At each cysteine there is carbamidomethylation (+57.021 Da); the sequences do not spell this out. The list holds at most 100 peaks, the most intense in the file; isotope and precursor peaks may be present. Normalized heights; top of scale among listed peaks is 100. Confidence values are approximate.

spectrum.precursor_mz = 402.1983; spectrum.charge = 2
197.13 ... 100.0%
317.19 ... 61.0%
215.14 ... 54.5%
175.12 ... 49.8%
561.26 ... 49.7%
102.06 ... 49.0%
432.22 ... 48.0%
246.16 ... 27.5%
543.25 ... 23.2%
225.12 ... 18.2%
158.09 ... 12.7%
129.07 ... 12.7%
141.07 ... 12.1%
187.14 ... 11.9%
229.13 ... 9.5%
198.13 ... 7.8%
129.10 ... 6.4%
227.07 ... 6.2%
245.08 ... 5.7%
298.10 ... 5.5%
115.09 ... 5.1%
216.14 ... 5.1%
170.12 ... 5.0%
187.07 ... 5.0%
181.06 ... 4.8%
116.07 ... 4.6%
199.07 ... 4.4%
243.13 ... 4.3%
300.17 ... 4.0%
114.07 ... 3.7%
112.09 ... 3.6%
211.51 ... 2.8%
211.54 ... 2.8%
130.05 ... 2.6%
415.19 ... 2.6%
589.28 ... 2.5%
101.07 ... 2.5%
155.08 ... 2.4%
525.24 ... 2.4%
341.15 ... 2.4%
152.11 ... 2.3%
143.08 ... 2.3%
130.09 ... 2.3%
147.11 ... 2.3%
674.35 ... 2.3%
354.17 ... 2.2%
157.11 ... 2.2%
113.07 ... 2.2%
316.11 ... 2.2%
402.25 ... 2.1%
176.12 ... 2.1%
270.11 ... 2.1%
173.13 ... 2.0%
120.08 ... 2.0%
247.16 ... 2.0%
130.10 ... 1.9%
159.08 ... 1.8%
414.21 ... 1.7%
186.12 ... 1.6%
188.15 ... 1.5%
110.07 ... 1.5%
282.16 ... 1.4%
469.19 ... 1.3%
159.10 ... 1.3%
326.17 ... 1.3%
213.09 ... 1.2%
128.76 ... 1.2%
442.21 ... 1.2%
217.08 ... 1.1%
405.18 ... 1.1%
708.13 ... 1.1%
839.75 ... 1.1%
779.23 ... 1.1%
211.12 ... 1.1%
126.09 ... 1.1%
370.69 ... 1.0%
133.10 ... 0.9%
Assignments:
y1+ +R 175.12
y2+ +A 246.16
y3+ +A 317.19
y4+ +D 432.22
y5+ +E 561.26
y6+ +L 674.35
b2+ +EL 243.13
y1-H2O+ 157.11
y1-NH3+ 158.09
y2-NH3+ 229.13
y3-NH3+ 300.17
y4-H2O+ 414.21
y4-NH3+ 415.19
y5-H2O+ 543.25
b2-H2O+ 225.12
b3-H2O+ 354.17
b4-H2O+ 469.19
a1+ 102.06
a2+ 215.14
internal AA-CO 115.09
internal AA 143.08
internal DA-CO 159.08
internal DA 187.07
internal ED-CO 217.08
internal ED-H2O 227.07
internal ED 245.08
internal EDA-H2O 298.10
internal EDA 316.11
R-NH3 immonium 112.09
y1+ 13C 176.12
a2+ 13C 216.14
y2+ 13C 247.16
Putative peptide: ELEDAAR (99%)
Precursor mass error: -0.1 ppm
Explained intensity: 67%
Bonds covered: 6 of 6
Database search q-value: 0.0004
Residues the ladder does not order: none

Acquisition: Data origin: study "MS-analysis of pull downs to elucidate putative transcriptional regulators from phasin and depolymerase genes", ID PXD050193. The biological material was derived from Cupriavidus necator H16. The sample: strain: Re2058/pCB113 (derived from H16); material: promoter pull-down eluate from crude protein extract; medium: mineral salts medium with canola oil and urea; treatment: promoter DNA pull-down. Protease: trypsin. Tandem mass spectra were obtained on Q Exactive HF. Fragments with a clear isotope pattern were recalculated as singly charged ions.